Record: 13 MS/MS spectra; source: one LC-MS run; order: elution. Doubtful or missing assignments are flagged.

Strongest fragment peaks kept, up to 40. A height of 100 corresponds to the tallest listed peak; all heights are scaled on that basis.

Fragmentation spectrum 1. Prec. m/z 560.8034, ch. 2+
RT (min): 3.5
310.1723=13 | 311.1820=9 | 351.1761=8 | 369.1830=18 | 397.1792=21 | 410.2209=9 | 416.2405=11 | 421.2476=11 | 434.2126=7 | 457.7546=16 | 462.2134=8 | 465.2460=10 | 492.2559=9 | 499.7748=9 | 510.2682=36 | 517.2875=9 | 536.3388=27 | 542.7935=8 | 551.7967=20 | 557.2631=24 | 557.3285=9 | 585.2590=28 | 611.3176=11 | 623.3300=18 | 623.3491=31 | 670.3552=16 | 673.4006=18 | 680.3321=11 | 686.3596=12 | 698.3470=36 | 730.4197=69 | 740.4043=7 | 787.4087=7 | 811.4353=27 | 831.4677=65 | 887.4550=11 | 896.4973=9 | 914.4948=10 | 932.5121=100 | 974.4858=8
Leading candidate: STTTGHIIYK (99%)
Error: -0.2 ppm
Cleavages seen: 9 of 9
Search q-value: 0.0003
Fragment ions: y(2) = 310.1723, TTGH internal = 397.1792, y(7)^2+ = 416.2405, y(8)-H2O^2+ = 457.7546, y(9)^2+ = 517.2875, y(4) = 536.3388, precursor-H2O^2+ = 551.7967, a(6) = 557.2631, b(6) = 585.2590, y(5) = 673.4006, b(7)-H2O = 680.3321, b(7) = 698.3470, y(6) = 730.4197, b(8) = 811.4353, y(7) = 831.4677, y(8)-H2O = 914.4948, y(8) = 932.5121, b(9) = 974.4858

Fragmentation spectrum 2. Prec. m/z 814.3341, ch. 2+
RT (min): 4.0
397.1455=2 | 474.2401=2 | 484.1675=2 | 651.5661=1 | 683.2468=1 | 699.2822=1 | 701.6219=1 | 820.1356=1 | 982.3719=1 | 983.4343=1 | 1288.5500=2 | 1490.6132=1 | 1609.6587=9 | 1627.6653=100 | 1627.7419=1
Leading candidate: HSDGSYSTFGDQNGR (90%)
Error: -7.5 ppm
Cleavages seen: 4 of 14
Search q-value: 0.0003
Fragment ions: b(4) = 397.1455, y(4) = 474.2401, y(12) = 1288.5500, y(14) = 1490.6132, precursor = 1627.6653

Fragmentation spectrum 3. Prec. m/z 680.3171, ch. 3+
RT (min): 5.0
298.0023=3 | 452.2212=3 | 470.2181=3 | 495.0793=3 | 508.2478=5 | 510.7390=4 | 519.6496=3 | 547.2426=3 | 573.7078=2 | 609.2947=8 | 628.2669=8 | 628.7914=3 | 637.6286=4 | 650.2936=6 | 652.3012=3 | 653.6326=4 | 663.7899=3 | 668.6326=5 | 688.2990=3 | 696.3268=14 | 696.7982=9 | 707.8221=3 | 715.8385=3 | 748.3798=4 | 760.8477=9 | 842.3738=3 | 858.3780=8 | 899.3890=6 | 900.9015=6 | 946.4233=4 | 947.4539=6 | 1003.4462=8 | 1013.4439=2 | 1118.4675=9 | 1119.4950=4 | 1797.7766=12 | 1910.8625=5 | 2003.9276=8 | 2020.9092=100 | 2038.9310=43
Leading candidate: QLNYKHHDGSYSTFGER (99%)
Error: +0.1 ppm
Cleavages seen: 12 of 16
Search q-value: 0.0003
Fragment ions: y(4) = 508.2478, y(5) = 609.2947, y(11)^2+ = 628.2669, y(16)^3+ = 637.6286, b(11)-NH3^2+ = 663.7899, y(6) = 696.3268, y(12)^2+ = 696.7982, y(13)^2+ = 760.8477, y(14)^2+ = 842.3738, y(15)^2+ = 899.3890, y(8) = 946.4233, y(9) = 1003.4462, y(10) = 1118.4675, y(15) = 1797.7766, y(16) = 1910.8625, precursor = 2038.9310

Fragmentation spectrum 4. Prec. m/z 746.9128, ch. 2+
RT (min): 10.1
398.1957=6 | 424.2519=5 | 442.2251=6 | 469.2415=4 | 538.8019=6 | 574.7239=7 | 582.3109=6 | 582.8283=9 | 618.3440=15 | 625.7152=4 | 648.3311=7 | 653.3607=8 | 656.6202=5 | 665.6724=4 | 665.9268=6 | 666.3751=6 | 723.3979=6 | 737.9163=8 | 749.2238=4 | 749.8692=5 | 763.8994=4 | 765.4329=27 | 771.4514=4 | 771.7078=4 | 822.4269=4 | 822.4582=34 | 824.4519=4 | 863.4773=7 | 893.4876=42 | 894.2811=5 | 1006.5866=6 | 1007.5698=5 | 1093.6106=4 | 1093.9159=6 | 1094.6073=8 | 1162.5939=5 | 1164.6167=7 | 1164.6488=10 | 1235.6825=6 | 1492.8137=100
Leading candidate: SGLAASLAGPHSIVGR (90%)
Error: -3.2 ppm
Cleavages seen: 7 of 15
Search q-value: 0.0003
Fragment ions: b(6)-H2O = 469.2415, y(11)-NH3^2+ = 538.8019, y(12)^2+ = 582.8283, y(13)^2+ = 618.3440, b(8)-H2O = 653.3607, y(14)-NH3^2+ = 666.3751, precursor-H2O^2+ = 737.9163, y(7) = 765.4329, y(8) = 822.4582, y(9) = 893.4876, y(10) = 1006.5866, y(11) = 1093.6106, y(12) = 1164.6488, y(13) = 1235.6825, precursor = 1492.8137

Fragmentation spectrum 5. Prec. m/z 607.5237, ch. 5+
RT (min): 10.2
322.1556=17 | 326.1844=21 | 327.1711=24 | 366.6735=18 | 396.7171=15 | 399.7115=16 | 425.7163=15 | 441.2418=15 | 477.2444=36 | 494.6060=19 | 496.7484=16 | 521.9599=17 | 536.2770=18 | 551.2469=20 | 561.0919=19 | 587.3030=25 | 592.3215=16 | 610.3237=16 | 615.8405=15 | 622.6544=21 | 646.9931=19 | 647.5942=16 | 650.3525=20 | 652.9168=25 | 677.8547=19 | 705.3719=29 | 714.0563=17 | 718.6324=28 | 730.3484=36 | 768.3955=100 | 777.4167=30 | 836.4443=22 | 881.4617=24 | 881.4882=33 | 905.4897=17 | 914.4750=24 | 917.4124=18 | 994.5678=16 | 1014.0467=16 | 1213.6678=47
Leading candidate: VVQGKEPAHLM[Oxidation]SLFGGKPM[Oxidation]IIYKGGTSR (60%)
Fragment ions: b(8)-NH3^2+ = 396.7171, y(8)^2+ = 441.2418, y(5) = 477.2444, y(7) = 768.3955, b(14)^2+ = 777.4167, y(8) = 881.4882, y(17)-H2O^2+ = 905.4897, y(17)^2+ = 914.4750, y(9) = 994.5678

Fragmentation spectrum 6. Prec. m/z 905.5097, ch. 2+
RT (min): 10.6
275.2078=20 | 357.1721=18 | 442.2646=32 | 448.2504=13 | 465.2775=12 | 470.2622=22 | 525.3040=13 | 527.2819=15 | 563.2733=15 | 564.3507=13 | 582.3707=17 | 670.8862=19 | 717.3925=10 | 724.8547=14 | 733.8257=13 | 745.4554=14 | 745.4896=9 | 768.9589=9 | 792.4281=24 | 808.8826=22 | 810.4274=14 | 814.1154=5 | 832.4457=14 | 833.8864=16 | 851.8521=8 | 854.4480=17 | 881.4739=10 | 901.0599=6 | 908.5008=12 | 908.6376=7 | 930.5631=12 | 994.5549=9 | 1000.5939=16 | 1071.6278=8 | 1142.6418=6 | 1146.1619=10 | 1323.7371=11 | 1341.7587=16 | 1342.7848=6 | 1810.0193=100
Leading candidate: IINEPTAAAIAYGLHKK (99%)
Error: -5.5 ppm
Cleavages seen: 9 of 16
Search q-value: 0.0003
Fragment ions: y(2) = 275.2078, a(4) = 442.2646, y(8)^2+ = 465.2775, b(4) = 470.2622, PTAAAI internal = 525.3040, y(5) = 582.3707, y(13)^2+ = 670.8862, y(15)^2+ = 792.4281, b(8) = 810.4274, b(16)^2+ = 832.4457, b(9) = 881.4739, b(10) = 994.5549, y(9) = 1000.5939, y(10) = 1071.6278, y(13)-NH3 = 1323.7371, precursor = 1810.0193

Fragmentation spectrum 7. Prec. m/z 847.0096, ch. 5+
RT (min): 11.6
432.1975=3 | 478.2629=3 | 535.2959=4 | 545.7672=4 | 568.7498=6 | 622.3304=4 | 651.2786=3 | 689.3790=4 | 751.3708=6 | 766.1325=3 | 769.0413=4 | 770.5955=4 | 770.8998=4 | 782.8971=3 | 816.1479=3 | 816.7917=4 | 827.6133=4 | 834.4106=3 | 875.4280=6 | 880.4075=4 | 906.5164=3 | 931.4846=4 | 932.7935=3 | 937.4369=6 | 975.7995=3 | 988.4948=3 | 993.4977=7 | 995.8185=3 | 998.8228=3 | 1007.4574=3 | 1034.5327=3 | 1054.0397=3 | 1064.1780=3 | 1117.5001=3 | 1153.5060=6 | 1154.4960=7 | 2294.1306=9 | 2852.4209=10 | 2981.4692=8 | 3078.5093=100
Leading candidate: AQVHVSEEGSEPEGM[Oxidation]LQLLGPRPALPEGTDDTAKEDAANR (90%)
Error: -0.4 ppm
Cleavages seen: 11 of 39
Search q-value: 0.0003
Fragment ions: b(8)-NH3^2+ = 432.1975, b(5) = 535.2959, y(10)^2+ = 545.7672, b(11)-NH3^2+ = 568.7498, b(6) = 622.3304, b(7) = 751.3708, b(8) = 880.4075, b(9) = 937.4369, b(28)^3+ = 975.7995, b(10)-NH3 = 1007.4574, b(11) = 1153.5060, y(22) = 2294.1306, y(27) = 2852.4209, y(28) = 2981.4692, y(29) = 3078.5093

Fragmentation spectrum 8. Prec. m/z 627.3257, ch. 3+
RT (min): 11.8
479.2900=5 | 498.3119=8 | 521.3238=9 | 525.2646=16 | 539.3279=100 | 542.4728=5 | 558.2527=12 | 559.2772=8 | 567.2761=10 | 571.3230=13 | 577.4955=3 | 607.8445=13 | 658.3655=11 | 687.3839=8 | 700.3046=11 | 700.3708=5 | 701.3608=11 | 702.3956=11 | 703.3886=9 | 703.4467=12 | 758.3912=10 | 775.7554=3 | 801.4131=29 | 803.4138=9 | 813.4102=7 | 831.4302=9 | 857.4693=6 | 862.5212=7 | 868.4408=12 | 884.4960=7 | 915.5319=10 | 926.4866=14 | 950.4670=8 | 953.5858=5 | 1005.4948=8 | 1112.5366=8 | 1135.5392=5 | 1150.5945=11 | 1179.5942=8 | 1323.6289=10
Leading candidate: KPM[Oxidation]VVETFTEYPPLGR (90%)
Error: +0.2 ppm
Cleavages seen: 6 of 15
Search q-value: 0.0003
Fragment ions: b(9)^2+ = 525.2646, y(5) = 539.3279, b(5) = 571.3230, b(6) = 700.3708, y(6) = 702.3956, b(7) = 801.4131, y(7)-H2O = 813.4102, y(7) = 831.4302, b(11)-H2O = 1323.6289

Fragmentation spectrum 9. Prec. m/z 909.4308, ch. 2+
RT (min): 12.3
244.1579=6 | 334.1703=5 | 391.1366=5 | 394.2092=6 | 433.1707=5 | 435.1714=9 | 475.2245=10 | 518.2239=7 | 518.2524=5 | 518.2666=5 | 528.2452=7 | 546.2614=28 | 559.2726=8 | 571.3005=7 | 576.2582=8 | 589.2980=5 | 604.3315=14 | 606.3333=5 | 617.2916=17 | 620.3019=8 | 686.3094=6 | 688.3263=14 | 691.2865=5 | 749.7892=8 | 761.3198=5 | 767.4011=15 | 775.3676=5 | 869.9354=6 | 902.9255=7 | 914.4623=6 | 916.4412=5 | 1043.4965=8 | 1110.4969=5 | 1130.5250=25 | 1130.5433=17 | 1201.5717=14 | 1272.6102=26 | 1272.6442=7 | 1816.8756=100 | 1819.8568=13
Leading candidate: IAM[Oxidation]DVAASEFYNIETK (90%)
Error: -4.5 ppm
Cleavages seen: 7 of 15
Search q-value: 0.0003
Fragment ions: a(5) = 518.2666, b(5)-H2O = 528.2452, b(5) = 546.2614, a(6) = 589.2980, y(5) = 604.3315, b(6) = 617.2916, b(7) = 688.3263, y(6) = 767.4011, b(8) = 775.3676, y(7) = 914.4623, y(8) = 1043.4965, y(9) = 1130.5433, y(10) = 1201.5717, y(11) = 1272.6102

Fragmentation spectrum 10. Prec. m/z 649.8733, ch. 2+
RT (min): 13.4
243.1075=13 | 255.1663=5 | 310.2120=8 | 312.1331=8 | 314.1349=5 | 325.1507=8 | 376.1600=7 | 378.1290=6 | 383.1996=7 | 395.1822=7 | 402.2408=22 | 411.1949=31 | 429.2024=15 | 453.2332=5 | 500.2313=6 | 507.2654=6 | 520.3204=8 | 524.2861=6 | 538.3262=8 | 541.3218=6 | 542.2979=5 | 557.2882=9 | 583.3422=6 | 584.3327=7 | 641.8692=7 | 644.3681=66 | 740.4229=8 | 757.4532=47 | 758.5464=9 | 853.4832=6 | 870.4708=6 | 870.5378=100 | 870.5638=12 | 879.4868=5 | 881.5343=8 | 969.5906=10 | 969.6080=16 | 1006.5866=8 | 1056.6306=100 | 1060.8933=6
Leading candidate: NQSVILLENLR (99%)
Error: -2.6 ppm
Cleavages seen: 6 of 10
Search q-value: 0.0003
Fragment ions: b(2) = 243.1075, b(3)-H2O = 312.1331, y(3) = 402.2408, b(4)-H2O = 411.1949, b(4) = 429.2024, y(9)-NH3^2+ = 520.3204, b(5)-H2O = 524.2861, b(5) = 542.2979, y(10)-NH3^2+ = 584.3327, y(5) = 644.3681, y(6)-NH3 = 740.4229, y(6) = 757.4532, y(7) = 870.5378, b(8)-H2O = 879.4868, y(8) = 969.6080, y(9) = 1056.6306

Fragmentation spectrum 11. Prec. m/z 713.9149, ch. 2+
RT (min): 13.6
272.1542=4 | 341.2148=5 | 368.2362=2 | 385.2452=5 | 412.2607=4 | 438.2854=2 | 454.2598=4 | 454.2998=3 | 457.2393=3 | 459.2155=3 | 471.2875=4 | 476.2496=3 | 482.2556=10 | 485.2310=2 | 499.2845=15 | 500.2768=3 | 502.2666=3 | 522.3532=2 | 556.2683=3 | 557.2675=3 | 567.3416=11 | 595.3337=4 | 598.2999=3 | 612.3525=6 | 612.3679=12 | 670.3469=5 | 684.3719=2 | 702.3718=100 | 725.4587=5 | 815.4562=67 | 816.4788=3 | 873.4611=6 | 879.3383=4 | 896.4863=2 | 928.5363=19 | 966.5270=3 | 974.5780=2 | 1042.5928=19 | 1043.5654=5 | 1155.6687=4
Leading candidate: SALLNIIPASTGAAK (90%)
Error: -2.7 ppm
Cleavages seen: 5 of 14
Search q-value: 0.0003
Fragment ions: b(3) = 272.1542, LLN internal = 341.2148, b(4) = 385.2452, LLNI internal = 454.2998, a(5) = 471.2875, b(5)-NH3 = 482.2556, PASTGA internal = 485.2310, b(5) = 499.2845, b(6)-NH3 = 595.3337, b(6) = 612.3679, y(8)-H2O = 684.3719, y(8) = 702.3718, b(7) = 725.4587, y(9) = 815.4562, y(10) = 928.5363, y(11) = 1042.5928, y(12) = 1155.6687

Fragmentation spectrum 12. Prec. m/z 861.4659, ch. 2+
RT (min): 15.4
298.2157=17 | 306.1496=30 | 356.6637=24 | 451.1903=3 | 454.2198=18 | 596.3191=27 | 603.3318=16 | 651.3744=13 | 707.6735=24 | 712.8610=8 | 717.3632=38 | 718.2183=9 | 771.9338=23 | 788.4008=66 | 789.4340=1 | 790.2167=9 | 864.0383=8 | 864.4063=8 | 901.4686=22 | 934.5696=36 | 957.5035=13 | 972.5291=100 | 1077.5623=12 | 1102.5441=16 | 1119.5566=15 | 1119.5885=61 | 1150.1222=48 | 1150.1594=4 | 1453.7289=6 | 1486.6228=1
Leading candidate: ALLAYAFALADNQGKR (90%)
Error: -5.1 ppm
Cleavages seen: 6 of 15
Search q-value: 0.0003
Fragment ions: b(3) = 298.2157, y(13)^2+ = 712.8610, y(6) = 717.3632, y(7) = 788.4008, y(8) = 901.4686, y(9) = 972.5291, y(10)-NH3 = 1102.5441, y(10) = 1119.5885

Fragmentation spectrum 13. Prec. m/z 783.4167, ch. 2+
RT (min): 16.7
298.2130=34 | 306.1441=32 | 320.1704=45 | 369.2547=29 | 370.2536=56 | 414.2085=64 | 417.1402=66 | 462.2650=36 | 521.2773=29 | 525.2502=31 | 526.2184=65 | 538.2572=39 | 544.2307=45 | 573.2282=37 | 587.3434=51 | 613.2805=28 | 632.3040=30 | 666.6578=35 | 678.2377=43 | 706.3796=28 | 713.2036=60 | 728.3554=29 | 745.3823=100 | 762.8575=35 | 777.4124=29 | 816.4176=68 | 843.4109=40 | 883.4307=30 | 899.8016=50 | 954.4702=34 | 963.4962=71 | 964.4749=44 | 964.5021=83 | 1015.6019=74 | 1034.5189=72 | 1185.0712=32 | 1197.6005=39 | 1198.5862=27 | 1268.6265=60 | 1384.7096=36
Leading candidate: ALLAYAFALADNQGK (99%)
Error: -3.9 ppm
Cleavages seen: 7 of 14
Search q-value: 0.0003
Fragment ions: b(3) = 298.2130, AYA internal = 306.1441, b(4) = 369.2547, y(5)-NH3 = 544.2307, y(6) = 632.3040, y(7)-NH3 = 728.3554, y(7) = 745.3823, y(8) = 816.4176, y(9) = 963.4962, y(9) iso1 = 964.5021, y(10) = 1034.5189, y(11) = 1197.6005, y(12) = 1268.6265

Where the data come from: Protease for the digest: trypsin.